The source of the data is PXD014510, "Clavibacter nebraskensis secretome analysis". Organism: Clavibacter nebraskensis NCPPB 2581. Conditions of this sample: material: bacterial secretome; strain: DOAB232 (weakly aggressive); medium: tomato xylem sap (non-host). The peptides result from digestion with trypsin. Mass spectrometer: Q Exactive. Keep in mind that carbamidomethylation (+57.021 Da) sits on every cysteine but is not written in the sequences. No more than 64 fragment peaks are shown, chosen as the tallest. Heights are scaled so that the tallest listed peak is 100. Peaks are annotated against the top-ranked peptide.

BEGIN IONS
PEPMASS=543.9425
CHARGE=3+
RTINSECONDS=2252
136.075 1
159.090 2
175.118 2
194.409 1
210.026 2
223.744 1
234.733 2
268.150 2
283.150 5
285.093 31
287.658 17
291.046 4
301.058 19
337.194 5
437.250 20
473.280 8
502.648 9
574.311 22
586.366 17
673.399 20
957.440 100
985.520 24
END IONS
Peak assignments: y1 175.118, y3 437.250, y4 574.311, y4^2 287.658, y5^2 337.194, b8 957.440, imm. Y 136.075, imm. W 159.090
Candidates: {"ERPVWSSDVHYVR": 0.90}
Modifications: none | Elemental formula: C73H108N22O21 | Theoretical neutral mass: 1628.8059 Da | Precursor mass error: -0.2 ppm | Intensity explained: 54% | Protein: Hydrolase (CMN_02419, A0AAI8ZJY5) | Residues: 300-312 | Species: Clavibacter nebraskensis | Neutral mass: 1628.806 Da | Order not shown by the fragments: E1-D8, Y11-V12